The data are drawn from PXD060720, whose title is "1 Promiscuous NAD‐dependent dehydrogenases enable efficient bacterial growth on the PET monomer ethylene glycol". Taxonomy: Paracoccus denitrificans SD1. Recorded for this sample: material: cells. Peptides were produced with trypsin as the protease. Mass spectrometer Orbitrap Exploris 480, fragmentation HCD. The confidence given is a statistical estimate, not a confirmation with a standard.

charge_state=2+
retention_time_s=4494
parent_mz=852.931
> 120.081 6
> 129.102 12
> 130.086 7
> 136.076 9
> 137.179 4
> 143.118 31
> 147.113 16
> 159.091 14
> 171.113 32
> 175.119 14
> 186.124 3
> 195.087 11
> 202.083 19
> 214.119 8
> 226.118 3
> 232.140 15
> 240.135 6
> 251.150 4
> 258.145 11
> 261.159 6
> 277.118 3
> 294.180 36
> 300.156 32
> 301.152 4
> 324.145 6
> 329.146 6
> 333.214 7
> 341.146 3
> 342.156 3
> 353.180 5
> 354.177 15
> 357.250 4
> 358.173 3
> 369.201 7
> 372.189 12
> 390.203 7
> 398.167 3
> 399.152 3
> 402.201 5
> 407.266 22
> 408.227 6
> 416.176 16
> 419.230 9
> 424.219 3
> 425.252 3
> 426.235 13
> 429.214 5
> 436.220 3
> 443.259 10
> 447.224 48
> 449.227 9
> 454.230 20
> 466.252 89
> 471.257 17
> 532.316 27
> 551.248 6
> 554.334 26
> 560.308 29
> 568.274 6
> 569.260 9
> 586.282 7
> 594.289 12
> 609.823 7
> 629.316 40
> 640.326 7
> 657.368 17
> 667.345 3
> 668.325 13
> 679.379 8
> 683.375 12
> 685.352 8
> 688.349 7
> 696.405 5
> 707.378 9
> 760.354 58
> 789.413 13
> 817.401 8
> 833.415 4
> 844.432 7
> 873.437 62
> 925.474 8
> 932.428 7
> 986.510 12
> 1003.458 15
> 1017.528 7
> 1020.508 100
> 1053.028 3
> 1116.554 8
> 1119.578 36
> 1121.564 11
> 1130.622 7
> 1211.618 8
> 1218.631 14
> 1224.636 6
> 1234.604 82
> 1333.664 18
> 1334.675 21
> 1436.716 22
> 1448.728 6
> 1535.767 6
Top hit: GLSNVDVFIMYPHGR - 99%
Molecular formula: C77H117N21O21S; Cleavages seen: 13 of 14; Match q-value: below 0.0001; Protein's organism: Paracoccus denitrificans; Precursor neutral mass: 1703.847 Da; Residues whose order the peaks leave open: G1-L2
Fragment ions:
mz,ion
120.081,imm F
136.076,imm Y
143.118,a_2
171.113,b_2
175.119,y_1
186.124,NV-CO internal
195.087,HG internal
202.083,SN internal
214.119,NV internal
232.140,y_2
240.135,b_3-H2O
258.145,b_3
261.159,FI internal
301.152,SNV internal
329.146,NVD internal
354.177,b_4-H2O
369.201,y_3
372.189,b_4
416.176,SNVD internal
443.259,a_5
449.227,y_4-NH3
454.230,b_5-NH3
466.252,y_4
471.257,b_5
568.274,b_6-H2O
569.260,b_6-NH3
586.282,b_6
629.316,y_5
667.345,y_11++
668.325,b_7-NH3
685.352,b_7
760.354,y_6
873.437,y_7
1020.508,y_8
1119.578,y_9
1234.604,y_10
1333.664,y_11
1334.675,y_11 13C